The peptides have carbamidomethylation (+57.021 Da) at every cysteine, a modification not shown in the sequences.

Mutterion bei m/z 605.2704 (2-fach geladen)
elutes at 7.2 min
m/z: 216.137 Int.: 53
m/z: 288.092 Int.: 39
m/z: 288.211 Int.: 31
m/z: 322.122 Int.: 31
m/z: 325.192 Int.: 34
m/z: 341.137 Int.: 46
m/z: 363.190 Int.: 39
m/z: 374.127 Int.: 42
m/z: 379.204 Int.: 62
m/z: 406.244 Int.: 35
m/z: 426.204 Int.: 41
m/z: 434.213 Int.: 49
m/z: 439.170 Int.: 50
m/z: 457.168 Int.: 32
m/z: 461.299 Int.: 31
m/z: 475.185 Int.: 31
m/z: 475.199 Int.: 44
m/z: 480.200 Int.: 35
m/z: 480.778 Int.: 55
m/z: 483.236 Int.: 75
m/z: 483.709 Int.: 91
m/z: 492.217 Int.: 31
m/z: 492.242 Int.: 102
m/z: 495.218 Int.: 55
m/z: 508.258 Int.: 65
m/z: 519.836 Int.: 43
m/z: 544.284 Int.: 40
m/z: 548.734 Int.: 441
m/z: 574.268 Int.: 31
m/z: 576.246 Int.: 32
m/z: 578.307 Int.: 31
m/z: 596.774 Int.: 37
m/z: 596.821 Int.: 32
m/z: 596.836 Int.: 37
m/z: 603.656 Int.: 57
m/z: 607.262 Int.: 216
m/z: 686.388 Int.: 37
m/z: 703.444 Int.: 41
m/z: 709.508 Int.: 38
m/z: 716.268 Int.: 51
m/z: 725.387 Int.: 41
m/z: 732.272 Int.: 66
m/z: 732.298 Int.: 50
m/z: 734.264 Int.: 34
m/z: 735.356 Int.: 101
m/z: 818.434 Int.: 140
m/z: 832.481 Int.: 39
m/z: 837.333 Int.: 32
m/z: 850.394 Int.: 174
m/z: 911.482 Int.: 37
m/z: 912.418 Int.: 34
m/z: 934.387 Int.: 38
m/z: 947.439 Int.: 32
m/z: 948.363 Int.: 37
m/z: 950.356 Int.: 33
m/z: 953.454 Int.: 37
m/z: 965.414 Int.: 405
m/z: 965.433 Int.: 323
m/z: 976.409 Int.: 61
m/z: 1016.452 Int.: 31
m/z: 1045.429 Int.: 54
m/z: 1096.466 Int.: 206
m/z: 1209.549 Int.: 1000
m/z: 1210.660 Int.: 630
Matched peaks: 363.190 -> y3 +ESK, 492.242 -> y4 +E, 607.262 -> y5 +D, 735.356 -> y6 +K, 850.394 -> y7 +D, 965.414 -> y8 +N[+0.9840], 1096.466 -> y9 +M, 548.734 -> y9++, 475.185 -> b4, 976.409 -> b8, 216.137 -> y2-H2O, 475.199 -> y4-NH3, 948.363 -> y8-NH3, 457.168 -> b4-H2O, 480.200 -> b8-NH3++, 1045.429 -> b9-H2O
Proposed peptide: IMN[+0.9840]DKDEESK 0.99
PTMs: deamidation on N3 | Molecular formula: C48H80N12O22S | Calculated monoisotopic mass: 1208.5231 Da | Mass error: +2.6 ppm | Share of listed intensity explained: 34% | Bonds covered: 8 of 9 | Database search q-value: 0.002 | Neutral mass: 1208.526 Da

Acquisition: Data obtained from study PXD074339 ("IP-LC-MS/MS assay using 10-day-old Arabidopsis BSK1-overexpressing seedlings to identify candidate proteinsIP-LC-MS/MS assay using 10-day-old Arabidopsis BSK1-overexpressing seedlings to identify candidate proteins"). The sample was taken from Arabidopsis thaliana. Recorded for this sample: material: seedlings; time: 10 days; extract: anti-GFP immunoprecipitation. Proteolysis: trypsin. The instrument in this experiment was timsTOF Pro; ions were fragmented by CID.